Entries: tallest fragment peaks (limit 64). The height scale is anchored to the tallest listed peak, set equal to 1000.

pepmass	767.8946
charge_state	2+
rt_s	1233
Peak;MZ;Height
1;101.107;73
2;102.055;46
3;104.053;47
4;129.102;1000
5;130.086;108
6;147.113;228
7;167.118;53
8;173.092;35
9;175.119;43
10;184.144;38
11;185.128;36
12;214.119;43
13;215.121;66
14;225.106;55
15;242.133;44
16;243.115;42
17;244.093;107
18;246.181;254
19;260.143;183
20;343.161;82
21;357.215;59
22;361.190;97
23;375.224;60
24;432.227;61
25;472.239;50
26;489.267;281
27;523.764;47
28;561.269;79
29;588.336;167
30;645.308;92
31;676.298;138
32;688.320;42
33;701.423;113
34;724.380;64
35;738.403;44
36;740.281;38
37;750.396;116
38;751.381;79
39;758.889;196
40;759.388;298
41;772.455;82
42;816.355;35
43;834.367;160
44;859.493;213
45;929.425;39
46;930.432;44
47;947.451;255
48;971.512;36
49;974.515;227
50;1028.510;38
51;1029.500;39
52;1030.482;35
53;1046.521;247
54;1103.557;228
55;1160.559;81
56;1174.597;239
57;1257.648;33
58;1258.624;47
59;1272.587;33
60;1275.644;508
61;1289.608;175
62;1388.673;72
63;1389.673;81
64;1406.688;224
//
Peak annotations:
129.102 y_1-H2O
1275.644 y_12
759.388 precursor-H2O++ isotope
489.267 y_4
947.451 b_9
246.181 y_2
1046.521 b_10
1174.597 y_11
147.113 y_1
1103.557 y_10
974.515 y_9
1406.688 y_13
859.493 y_8
758.889 precursor-H2O++
260.143 b_2
1289.608 b_12
588.336 y_5
834.367 b_8
676.298 b_6
701.423 y_6
130.086 y_1-NH3
244.093 internal NE
361.190 b_3
645.308 b_12++
343.161 internal VNE
772.455 y_7
1389.673 b_13 isotope
1160.559 b_11
561.269 b_5
101.107 a_1
1388.673 b_13
432.227 b_4
375.224 y_3
357.215 y_3-H2O
472.239 y_4-NH3
523.764 b_10++
104.053 Imm-M
1258.624 y_12-NH3
102.055 Imm-E
930.432 b_9-NH3
242.133 b_2-H2O
214.119 internal VN
243.115 b_2-NH3
1029.500 b_10-NH3
1028.510 b_10-H2O
185.128 internal AL
816.355 b_8-H2O
173.092 internal TA
1272.587 b_12-NH3
Best match: KMTAEDSALVNEVK
Estimated probability: 99%
Monoisotopic mass: 1533.7709 Da
Intensity explained: 90%
Backbone bonds with an ion: 13 of 13
From protein: Tetratricopeptide TPR_2 repeat protein (Amuc_0544, B2UP12)
Organism: Akkermansia muciniphila
Order taken from the database: none

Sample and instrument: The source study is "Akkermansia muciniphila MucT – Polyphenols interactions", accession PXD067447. The sample was taken from Akkermansia muciniphila ATCC BAA-835. Sample details: strain: MucT (ATCC BAA-835); material: cells; medium: basal medium; treatment: vehicle control; time: 12 h. The enzyme used for digestion was trypsin. Instrument and fragmentation method: Orbitrap Exploris 480, HCD.